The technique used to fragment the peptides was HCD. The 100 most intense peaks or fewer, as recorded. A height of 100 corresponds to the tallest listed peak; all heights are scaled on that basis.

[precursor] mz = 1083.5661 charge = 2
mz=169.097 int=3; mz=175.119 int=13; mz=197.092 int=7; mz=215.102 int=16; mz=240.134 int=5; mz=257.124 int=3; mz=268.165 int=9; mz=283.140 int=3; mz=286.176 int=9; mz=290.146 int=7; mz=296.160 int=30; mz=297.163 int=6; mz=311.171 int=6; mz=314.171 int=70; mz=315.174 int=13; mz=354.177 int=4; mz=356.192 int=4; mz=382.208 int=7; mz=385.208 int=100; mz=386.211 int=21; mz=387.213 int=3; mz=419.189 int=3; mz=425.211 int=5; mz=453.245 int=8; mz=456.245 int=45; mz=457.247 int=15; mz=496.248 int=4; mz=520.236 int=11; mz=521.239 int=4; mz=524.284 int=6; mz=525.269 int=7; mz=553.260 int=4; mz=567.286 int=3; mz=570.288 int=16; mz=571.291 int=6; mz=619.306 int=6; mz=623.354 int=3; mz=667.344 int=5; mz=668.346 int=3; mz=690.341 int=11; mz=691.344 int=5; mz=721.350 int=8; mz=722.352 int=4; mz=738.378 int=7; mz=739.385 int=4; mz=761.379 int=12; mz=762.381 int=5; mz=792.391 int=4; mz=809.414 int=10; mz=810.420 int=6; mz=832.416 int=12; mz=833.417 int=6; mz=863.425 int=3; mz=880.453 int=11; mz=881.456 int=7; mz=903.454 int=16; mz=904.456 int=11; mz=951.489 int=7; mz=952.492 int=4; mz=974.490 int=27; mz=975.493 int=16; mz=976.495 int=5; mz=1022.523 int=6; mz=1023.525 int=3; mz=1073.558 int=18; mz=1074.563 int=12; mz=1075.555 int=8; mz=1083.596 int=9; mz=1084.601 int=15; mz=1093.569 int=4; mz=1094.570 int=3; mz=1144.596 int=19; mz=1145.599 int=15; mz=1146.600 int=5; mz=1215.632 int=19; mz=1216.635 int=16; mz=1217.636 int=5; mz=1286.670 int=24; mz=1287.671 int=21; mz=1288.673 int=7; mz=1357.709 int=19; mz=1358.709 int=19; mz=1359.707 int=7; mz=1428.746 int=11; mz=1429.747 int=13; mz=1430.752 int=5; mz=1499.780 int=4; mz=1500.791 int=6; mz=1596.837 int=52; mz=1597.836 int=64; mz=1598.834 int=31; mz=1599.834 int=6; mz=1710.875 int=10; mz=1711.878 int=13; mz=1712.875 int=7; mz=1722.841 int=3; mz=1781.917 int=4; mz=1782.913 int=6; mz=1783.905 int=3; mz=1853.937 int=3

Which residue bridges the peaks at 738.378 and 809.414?
The two peaks differ by 71.036; this matches alanine (A), residue mass 71.037.

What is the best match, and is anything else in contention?
* [Acetyl]-ATVAANPAAAAAAVAAAAAVTEDR	very strong

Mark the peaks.
- internal PA, 169.10
- y1, 175.12
- b2-H2O, 197.09
- b2, 215.10
- internal PAA, 240.13
- internal AAN, 257.12
- internal ANP, 283.14
- a3, 286.18
- y2, 290.15
- b3-H2O, 296.16
- b3-H2O M+1, 297.16
- internal PAAA, 311.17
- b3, 314.17
- b3 M+1, 315.17
- internal AANP, 354.18
- internal VAAN, 356.19
- internal PAAAA, 382.21
- b4, 385.21
- b4 M+1, 386.21
- b4 M+2, 387.21
- y3, 419.19
- internal PAAAAA, 453.25
- b5, 456.25
- b5 M+1, 457.25
- y4, 520.24
- y4 M+1, 521.24
- b6-NH3, 553.26
- b6, 570.29
- b6 M+1, 571.29
- y5, 619.31
- b7, 667.34
- b7 M+1, 668.35
- y6, 690.34
- y6 M+1, 691.34
- b8-NH3, 721.35
- b8-NH3 M+1, 722.35
- b8, 738.38
- b8 M+1, 739.39
- y7, 761.38
- y7 M+1, 762.38
- b9-NH3, 792.39
- b9, 809.41
- b9 M+1, 810.42
- y8, 832.42
- y8 M+1, 833.42
- b10-NH3, 863.43
- b10, 880.45
- b10 M+1, 881.46
- y9, 903.45
- y9 M+1, 904.46
- b11, 951.49
- b11 M+1, 952.49
- y10, 974.49
- y10 M+1, 975.49
- y10 M+2, 976.50
- b12, 1022.52
- b12 M+1, 1023.53
- y11, 1073.56
- y11 M+1, 1074.56
- b13, 1093.57
- b13 M+1, 1094.57
- y12, 1144.60
- y12 M+1, 1145.60
- y12 M+2, 1146.60
- y13, 1215.63
- y13 M+1, 1216.64
- y13 M+2, 1217.64
- y14, 1286.67
- y14 M+1, 1287.67
- y14 M+2, 1288.67
- y15, 1357.71
- y15 M+1, 1358.71
- y15 M+2, 1359.71
- y16, 1428.75
- y16 M+1, 1429.75
- y16 M+2, 1430.75
- y17, 1499.78
- y17 M+1, 1500.79
- y18, 1596.84
- y18 M+1, 1597.84
- y18 M+2, 1598.83
- y18 M+3, 1599.83
- y19, 1710.88
- y19 M+1, 1711.88
- y19 M+2, 1712.88
- y20, 1781.92
- y20 M+1, 1782.91
- y20 M+2, 1783.91

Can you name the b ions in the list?
b2, b3, b4, b5, b6, b7, b8, b9, b10, b11, b12 and b13.

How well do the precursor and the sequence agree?
Theoretical m/z = 1083.5611, thus error = +4.6 ppm.

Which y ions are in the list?
y1, y2, y3, y4, y5, y6, y7, y8, y9, y10, y11, y12, y13, y14, y15, y16, y17, y18, y19 and y20.

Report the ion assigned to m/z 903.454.
The peak at m/z 903.454 is the ion y9, which here means the last 9 residues (AAAAVTEDR), charge 1+.